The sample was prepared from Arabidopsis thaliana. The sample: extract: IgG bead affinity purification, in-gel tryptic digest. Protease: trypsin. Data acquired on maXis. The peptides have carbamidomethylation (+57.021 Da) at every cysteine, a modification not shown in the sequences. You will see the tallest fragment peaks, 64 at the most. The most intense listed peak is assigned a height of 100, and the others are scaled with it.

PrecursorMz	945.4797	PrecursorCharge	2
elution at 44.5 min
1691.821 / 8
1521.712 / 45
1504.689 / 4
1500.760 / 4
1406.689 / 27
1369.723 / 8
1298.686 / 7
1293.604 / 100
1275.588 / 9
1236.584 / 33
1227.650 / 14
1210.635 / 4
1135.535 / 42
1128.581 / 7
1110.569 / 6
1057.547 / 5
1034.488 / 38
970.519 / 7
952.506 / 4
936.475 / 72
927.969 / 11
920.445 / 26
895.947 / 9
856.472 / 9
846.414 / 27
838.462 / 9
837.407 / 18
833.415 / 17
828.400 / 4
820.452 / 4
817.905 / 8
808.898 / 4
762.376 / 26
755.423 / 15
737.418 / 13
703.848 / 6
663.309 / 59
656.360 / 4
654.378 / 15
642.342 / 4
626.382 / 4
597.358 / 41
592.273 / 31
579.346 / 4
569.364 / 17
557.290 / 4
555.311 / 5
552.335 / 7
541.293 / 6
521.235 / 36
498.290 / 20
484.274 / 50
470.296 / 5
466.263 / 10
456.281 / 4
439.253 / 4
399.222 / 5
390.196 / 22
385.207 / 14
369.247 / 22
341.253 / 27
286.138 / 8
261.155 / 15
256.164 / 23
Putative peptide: VVGIDLGTTNSAVAAMEGGK [90%]
Modifications: none
Monoisotopic mass: 1888.9564 Da
Error: -6.1 ppm
Backbone bonds with an ion: 17 of 19
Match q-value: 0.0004
Residues whose order the peaks leave open: G18-K20
Ion assignments: 261.155 is y3; 390.196 is y4; 521.235 is y5; 592.273 is y6; 663.309 is y7; 762.376 is y8; 833.415 is y9; 920.445 is y10; 1034.488 is y11; 1135.535 is y12; 1236.584 is y13; 1293.604 is y14; 1406.689 is y15; 703.848 is y15^2+; 1521.712 is y16; 817.905 is y17^2+; 1691.821 is y18; 846.414 is y18^2+; 895.947 is y19^2+; 256.164 is b3; 369.247 is b4; 484.274 is b5; 597.358 is b6; 654.378 is b7; 755.423 is b8; 856.472 is b9; 970.519 is b10; 1057.547 is b11; 1128.581 is b12; 1227.650 is b13; 1298.686 is b14; 1369.723 is b15; 1500.760 is b16; 1275.588 is y14-H2O; 1504.689 is y16-NH3; 808.898 is y17-H2O^2+; 837.407 is y18-H2O^2+; 466.263 is b5-H2O; 579.346 is b6-H2O; 737.418 is b8-H2O; 838.462 is b9-H2O; 952.506 is b10-H2O; 1110.569 is b12-H2O; 1210.635 is b13-NH3; 341.253 is a4; 456.281 is a5; 569.364 is a6; 626.382 is a7; 936.475 is p-H2O^2+; 286.138 is GID internal; 385.207 is VGID internal; 399.222 is GIDL internal